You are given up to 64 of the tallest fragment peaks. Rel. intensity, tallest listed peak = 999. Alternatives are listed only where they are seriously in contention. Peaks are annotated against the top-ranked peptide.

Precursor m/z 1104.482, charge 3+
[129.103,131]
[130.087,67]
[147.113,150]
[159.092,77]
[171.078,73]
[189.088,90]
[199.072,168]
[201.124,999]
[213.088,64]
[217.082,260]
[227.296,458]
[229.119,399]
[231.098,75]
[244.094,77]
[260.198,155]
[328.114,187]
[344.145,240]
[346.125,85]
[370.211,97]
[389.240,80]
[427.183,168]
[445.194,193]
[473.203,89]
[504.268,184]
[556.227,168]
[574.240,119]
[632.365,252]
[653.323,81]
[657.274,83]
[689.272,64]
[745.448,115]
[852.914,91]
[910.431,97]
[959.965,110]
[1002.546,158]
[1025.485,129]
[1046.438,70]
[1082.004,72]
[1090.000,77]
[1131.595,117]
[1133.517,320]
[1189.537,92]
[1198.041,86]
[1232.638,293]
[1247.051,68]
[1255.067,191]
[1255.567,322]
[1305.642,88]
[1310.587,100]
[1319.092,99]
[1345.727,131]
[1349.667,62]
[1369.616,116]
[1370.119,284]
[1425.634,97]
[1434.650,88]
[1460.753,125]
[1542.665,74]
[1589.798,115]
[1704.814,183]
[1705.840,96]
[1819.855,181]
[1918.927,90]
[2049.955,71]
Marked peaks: 129.10 (y1-18), 130.09 (y1-17), 147.11 (y1), 189.09 (internal DT-28), 199.07 (internal DT-18), 201.12 (a2), 213.09 (internal TE-18), 217.08 (internal DT), 229.12 (b2), 231.10 (internal TE), 244.09 (internal NE), 260.20 (y2), 328.11 (internal DTE-18), 344.15 (b3), 346.13 (internal DTE), 389.24 (y3), 427.18 (b4-18), 445.19 (b4), 473.20 (internal ETQN), 504.27 (y4), 556.23 (b5-18), 574.24 (b5), 632.37 (y5), 657.27 (b6-18), 745.45 (y6), 852.91 (y14(2+)), 910.43 (y15(2+)), 959.97 (y16(2+)), 1002.55 (y8), 1025.49 (y17(2+)), 1046.44 (b9), 1090.00 (y18(2+)), 1131.60 (y9), 1133.52 (y19(2+)), 1189.54 (y20-17(2+)), 1198.04 (y20(2+)), 1232.64 (y10), 1255.07 (y21(2+)), 1255.57 (y21(2+) M+1), 1310.59 (y22-17(2+)), 1319.09 (y22(2+)), 1345.73 (y11), 1369.62 (y23(2+)), 1370.12 (y23(2+) M+1), 1425.63 (y24-17(2+)), 1460.75 (y12), 1589.80 (y13), 1704.81 (y14), 1819.86 (y15), 1918.93 (y16), 2049.96 (y17)
Candidates: {"DIDTETQNESEMVDDEDLTEEQIKDEIK": "90%"}
PTMs: none | Chemical formula: C134H215N33O62S | Explained intensity: 86% | Backbone bonds with an ion: 25 of 27 | Measured neutral mass: 3310.424 Da

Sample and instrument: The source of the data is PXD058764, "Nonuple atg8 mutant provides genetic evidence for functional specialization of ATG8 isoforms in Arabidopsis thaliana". Organism: Arabidopsis thaliana. The sample: strain: Col-0; material: seedlings, 7-day-old; extract: streptavidin pull-down of biotinylated proteins, on-bead trypsin digest. Cleavage enzyme: trypsin. MS2 spectra: HCD, acquired on Orbitrap Exploris 480.